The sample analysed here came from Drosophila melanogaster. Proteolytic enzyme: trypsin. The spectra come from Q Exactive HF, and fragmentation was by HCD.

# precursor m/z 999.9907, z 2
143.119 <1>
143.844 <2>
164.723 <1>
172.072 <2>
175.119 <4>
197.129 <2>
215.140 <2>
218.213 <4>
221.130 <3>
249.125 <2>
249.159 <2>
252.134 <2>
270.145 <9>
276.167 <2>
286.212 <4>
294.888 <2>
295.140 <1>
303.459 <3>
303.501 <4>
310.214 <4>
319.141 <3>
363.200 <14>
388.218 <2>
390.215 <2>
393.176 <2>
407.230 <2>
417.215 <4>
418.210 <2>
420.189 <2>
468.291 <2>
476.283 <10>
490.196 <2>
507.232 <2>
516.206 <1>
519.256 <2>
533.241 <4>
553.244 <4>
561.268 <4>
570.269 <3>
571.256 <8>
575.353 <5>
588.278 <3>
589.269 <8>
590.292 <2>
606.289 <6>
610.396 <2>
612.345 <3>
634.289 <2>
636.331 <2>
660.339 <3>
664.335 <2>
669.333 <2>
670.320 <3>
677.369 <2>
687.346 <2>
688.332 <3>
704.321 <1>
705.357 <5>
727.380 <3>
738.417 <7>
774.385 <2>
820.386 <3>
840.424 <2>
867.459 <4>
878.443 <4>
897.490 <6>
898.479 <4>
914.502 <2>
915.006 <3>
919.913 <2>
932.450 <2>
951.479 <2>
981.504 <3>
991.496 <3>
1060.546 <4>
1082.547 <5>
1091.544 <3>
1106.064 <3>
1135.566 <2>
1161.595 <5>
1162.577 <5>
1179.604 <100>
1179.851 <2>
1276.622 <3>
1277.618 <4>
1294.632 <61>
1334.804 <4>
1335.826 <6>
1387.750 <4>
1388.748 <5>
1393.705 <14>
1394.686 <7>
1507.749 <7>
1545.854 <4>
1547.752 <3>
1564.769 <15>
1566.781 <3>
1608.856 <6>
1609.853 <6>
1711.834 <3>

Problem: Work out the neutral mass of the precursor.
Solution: By the relation M = (m/z − 1.00728) × 2, M is 1997.967 Da.

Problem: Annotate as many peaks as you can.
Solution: 175.119: y1, 276.167: y2, 363.200: y3, 476.283: y4, 575.353: y5, 738.417: y6, 867.459: y7, 981.504: y8, 1082.547: y9, 1179.604: y10, 1294.632: y11, 1393.705: y12, 1507.749: y13, 1564.769: y14, 1711.834: y15, 606.289: b6, 705.357: b7, 820.386: b8, 1161.595: y10-H2O, 1162.577: y10-NH3, 1276.622: y11-H2O, 1547.752: y14-NH3, 270.145: b3-H2O, 417.215: b4-H2O, 588.278: b6-H2O, 589.269: b6-NH3, 687.346: b7-H2O, 688.332: b7-NH3, 677.369: a7, 172.072: int(GN), 221.130: int(TF-CO), 249.125: int(TF), 319.141: int(FGN), 393.176: int(STFG), 418.210: int(FGNV), 420.189: int(TFGN), 1277.618: y11-H2O+i

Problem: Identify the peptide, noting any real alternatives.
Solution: VSTFGNVDPTNEYVISTR
Conf.: 99%
Next best: none

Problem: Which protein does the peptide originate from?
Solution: Arginine kinase 1 (Argk1, P48610), residues 107 to 124.